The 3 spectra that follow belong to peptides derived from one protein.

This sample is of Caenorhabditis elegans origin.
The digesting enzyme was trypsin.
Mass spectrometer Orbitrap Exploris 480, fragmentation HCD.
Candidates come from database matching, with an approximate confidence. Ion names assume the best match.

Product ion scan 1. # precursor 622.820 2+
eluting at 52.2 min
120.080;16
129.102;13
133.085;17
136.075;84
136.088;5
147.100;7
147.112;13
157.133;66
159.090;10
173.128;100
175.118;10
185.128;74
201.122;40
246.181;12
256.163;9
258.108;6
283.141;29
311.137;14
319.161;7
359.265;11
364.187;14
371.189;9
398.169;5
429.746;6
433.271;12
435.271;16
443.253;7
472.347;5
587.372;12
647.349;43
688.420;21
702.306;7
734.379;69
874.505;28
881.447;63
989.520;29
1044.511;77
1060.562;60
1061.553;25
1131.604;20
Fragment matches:
  120.08 imm(F)
  136.08 imm(Y)
  173.13 a2
  175.12 y1
  201.12 b2
  283.14 int(YF-28)
  311.14 int(YF)
  364.19 b3
  398.17 int(YFS)
  435.27 y3
  647.35 y5
  734.38 y6
  881.45 y7
  1044.51 y8
Proposed sequence: SIYFSPDFIR
Chance of being right: 99%

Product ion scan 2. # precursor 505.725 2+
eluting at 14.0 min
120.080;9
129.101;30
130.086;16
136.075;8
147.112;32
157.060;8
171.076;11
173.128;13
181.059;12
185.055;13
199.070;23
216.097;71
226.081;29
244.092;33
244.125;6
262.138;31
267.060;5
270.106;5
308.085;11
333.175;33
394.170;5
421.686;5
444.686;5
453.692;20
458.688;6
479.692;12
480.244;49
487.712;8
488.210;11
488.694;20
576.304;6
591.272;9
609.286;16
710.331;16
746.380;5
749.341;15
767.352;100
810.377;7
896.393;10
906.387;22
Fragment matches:
  120.08 imm(F)
  129.10 y1-18
  130.09 y1-17
  147.11 y1
  216.10 a2
  226.08 b2-18
  244.09 b2
  244.13 y2-18
  262.14 y2
  333.18 y3
  480.24 y4
  591.27 y5-18
  609.29 y5
  710.33 y6
  749.34 y7-18
  767.35 y7
  896.39 y8
Proposed sequence: NEGTEFADK
Chance of being right: 99%

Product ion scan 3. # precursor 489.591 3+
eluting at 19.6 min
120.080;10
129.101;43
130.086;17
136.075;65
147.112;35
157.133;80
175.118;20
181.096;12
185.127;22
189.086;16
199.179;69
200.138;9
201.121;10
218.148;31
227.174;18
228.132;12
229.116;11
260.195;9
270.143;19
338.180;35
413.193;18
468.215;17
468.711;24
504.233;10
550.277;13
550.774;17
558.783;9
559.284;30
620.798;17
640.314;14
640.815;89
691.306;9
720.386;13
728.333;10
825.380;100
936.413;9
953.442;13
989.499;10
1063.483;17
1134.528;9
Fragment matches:
  175.12 y1
  199.18 a2
  227.17 b2
  413.19 y7^2+
  468.22 y8-18^2+
  468.71 y8-17^2+
  504.23 y4
  620.80 y11^2+
  728.33 y6
  825.38 y7
  936.41 y8-17
  953.44 y8
Proposed sequence: IITSVQPSHDVDR
Chance of being right: 99%

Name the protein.
Vacuolar protein sorting-associated protein 41 homolog (vps-41, Q19954).

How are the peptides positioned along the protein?
SIYFSPDFIR (146-155), IITSVQPSHDVDR (222-234), NEGTEFADK (655-663).

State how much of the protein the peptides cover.
The coverage comes to 32 of 901 residues, or 4%.